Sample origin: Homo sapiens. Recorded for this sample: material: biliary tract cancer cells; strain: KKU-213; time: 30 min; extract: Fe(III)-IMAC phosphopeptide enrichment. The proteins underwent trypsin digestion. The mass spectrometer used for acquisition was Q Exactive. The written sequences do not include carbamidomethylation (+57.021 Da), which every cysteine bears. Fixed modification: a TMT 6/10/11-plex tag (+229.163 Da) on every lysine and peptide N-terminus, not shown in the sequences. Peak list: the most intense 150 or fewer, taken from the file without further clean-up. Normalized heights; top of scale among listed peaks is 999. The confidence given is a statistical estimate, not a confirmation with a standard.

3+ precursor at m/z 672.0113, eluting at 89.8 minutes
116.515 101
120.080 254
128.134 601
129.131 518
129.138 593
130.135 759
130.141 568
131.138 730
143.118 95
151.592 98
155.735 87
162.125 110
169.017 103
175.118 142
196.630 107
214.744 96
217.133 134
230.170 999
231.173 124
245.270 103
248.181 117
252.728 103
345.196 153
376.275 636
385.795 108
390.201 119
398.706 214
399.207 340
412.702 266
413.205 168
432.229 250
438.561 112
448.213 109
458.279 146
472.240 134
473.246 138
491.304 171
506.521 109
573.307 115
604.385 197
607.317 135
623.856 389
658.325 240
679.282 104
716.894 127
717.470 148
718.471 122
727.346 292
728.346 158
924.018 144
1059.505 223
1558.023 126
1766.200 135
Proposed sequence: DSPES[+79.9663]PFEVIIDK, probability 99%
Modified residues: phosphorylation on S5 | Error: +0.4 ppm | Bond coverage: 7 of 12 | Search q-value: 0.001 | Protein's organism: Homo sapiens
Annotated peaks: 230.170 whole tag | 130.135 reporter | 131.138 reporter | 376.275 y1 | 128.134 reporter | 129.138 reporter | 130.141 reporter | 129.131 reporter | 727.346 b5-H3PO4 | 120.080 imm F | 432.229 b2 | 658.325 b4 | 604.385 y3 | 491.304 y2 | 728.346 b5-H3PO4+i | 345.196 b1 | 717.470 y4 | 231.173 whole tag+i | 718.471 y4+i